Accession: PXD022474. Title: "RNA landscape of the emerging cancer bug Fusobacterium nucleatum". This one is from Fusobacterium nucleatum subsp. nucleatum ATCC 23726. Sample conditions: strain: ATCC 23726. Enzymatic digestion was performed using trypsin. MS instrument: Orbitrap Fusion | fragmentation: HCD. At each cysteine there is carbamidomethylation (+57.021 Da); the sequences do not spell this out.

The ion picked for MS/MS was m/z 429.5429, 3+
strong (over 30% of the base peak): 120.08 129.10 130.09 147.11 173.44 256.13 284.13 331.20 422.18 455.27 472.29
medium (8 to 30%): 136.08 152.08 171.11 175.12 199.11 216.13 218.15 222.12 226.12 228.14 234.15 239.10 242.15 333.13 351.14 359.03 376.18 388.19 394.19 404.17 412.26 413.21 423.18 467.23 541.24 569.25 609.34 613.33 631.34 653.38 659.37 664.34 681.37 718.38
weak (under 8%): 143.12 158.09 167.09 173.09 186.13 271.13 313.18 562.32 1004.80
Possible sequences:
  [Acetyl]-HGGGAFSGKDPSK: probable, 90%
Formula: C55H83N17O19
Matched intensity: 43%
Bond coverage: 7 of 12
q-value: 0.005
Organism: Fusobacterium nucleatum
Residues whose order the peaks leave open: H1-G4, G8-D10
Annotation: {"120.08": "imm F", "129.10": "y1-18", "130.09": "y1-17", "147.11": "y1", "152.08": "a1", "216.13": "y2-18", "234.15": "y2", "331.20": "y3", "333.13": "b4-18", "351.14": "b4", "394.19": "a5", "404.17": "b5-18", "422.18": "b5", "569.25": "b6", "613.33": "y6-18", "631.34": "y6", "718.38": "y7"}